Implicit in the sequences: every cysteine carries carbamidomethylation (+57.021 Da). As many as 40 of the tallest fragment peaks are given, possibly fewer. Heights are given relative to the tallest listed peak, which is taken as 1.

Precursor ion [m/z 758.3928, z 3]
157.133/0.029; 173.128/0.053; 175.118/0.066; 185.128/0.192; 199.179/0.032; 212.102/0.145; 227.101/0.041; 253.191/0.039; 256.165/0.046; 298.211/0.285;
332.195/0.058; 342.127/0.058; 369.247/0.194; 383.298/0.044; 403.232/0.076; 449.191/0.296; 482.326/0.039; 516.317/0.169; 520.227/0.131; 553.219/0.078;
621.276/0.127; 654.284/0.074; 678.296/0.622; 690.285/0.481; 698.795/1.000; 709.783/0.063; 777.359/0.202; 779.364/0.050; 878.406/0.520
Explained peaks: 175.118 (y1+) | 449.191 (y4+) | 520.227 (y5+) | 621.276 (y6+) | 678.296 (y7+) | 777.359 (y8+) | 878.406 (y9+) | 185.128 (b2+) | 298.211 (b3+) | 482.326 (b5+) | 157.133 (a2+) | 212.102 (PN internal) | 227.101 (PE internal) | 332.195 (IAF internal) | 342.127 (PED internal) | 369.247 (AIIA internal) | 553.219 (PNPED internal)
Sequences that fit:
1. LAIIAFPNPEDTITVGTAGCGR | fairly high, 90%
Modified residues: only the fixed ones; Formula: C99H161N27O32S; Precursor error: +1.9 ppm; Matched intensity: 59%; Bonds covered: 10 of 21; Neutral mass: 2272.157 Da; Residues the ladder does not order: L1-A2, I4-A5, F6-I13, G19-G21

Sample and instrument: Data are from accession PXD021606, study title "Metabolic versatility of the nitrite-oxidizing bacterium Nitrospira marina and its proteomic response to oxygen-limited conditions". The biological material was derived from Nitrospira marina Nb-295. Sample conditions: strain: Nb-295; material: cells. Proteins were subjected to digestion with trypsin. The data come from Q Exactive.